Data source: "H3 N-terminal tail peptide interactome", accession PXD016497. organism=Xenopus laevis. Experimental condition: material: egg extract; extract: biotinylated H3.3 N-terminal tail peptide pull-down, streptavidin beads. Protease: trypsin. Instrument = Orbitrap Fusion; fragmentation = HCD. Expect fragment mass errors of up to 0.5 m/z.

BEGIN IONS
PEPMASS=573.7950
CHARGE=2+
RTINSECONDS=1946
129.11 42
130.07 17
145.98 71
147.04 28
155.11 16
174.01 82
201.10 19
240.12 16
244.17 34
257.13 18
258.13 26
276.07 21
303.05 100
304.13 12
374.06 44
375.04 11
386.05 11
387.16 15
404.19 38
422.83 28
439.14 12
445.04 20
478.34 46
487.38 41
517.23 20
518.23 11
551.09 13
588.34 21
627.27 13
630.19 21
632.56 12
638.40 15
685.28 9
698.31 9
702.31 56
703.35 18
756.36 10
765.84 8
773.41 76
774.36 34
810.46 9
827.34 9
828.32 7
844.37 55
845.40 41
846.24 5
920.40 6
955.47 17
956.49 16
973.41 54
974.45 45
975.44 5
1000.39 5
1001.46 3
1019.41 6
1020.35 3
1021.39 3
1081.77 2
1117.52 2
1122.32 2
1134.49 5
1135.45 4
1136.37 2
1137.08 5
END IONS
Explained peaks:
y1: 147.04
y2: 276.07
y3: 404.19
y4: 517.23
y5: 588.34
y6: 702.31
y7: 773.41
y8: 844.37
y8(2+): 422.83
y9: 973.41
y9(2+): 487.38
b1: 174.01
b2: 303.05
b3: 374.06
b4: 445.04
b6: 630.19
b9: 1000.39
y1-H2O: 129.11
y2-H2O: 258.13
y6-NH3: 685.28
y7-NH3: 756.36
y8-NH3: 827.34
y9-H2O: 955.47
a1: 145.98
y3-NH3 or y7(2+): 387.16
b3 13C: 375.04
y6 13C: 703.35
y7 13C: 774.36
b9 13C: 1001.46
Best candidate: [+42.0106]-MEAANALKEK [99%]
Elemental formula: C48H83N13O17S; Theoretical neutral mass: 1145.5751 Da; Precursor mass error: +0.3 ppm; Share of listed intensity explained: 68%; Cleavages seen: 9 of 9; Precursor neutral mass: 1145.575 Da